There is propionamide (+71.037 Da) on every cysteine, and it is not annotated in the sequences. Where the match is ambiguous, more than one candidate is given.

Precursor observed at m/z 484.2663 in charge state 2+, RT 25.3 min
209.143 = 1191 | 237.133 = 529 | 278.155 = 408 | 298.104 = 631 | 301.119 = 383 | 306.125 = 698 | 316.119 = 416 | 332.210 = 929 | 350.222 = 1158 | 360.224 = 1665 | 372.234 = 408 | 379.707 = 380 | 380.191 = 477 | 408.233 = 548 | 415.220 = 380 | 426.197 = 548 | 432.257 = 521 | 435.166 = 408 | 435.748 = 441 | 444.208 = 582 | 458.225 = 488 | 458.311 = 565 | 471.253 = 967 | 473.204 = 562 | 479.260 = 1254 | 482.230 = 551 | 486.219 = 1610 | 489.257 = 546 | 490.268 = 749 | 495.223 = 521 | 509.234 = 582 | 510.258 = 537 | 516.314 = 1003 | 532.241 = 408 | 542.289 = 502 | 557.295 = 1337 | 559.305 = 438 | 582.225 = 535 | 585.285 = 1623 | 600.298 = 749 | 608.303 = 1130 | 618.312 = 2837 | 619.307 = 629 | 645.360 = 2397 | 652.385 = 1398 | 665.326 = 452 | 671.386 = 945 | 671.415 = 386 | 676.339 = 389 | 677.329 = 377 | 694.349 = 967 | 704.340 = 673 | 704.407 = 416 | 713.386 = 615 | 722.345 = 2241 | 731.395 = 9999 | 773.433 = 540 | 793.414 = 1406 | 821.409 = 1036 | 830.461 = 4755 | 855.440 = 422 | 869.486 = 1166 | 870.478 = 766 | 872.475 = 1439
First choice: HVIEEGGVK (0.99)
PTMs: none
Precursor error: +4.8 ppm
Intensity explained: 53%
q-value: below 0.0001
Protein match: Neuronal-specific septin-3 (SEPTIN3, Q9UH03)
Protein positions: 110-118
Order not fixed by the main ion series: none
Labelled peaks:
y4: 360.224
y5: 489.257
y6: 618.312
y7: 731.395
y8: 830.461
b2: 237.133
b3: 350.222
b4: 479.260
b5: 608.303
b6: 665.326
b7: 722.345
b8: 821.409
y5-H2O: 471.253
y6-H2O: 600.298
y7-H2O: 713.386
b3-H2O: 332.210
b7-H2O: 704.340
a2: 209.143
a7: 694.349
a8: 793.414

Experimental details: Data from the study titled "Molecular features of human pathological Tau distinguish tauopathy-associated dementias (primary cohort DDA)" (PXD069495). Taxonomy: Homo sapiens. Sample details: material: cerebral cortex; clinical group: chronic traumatic encephalopathy; extract: sarkosyl-insoluble fraction. Proteins were subjected to digestion with trypsin. Spectra from timsTOF Pro.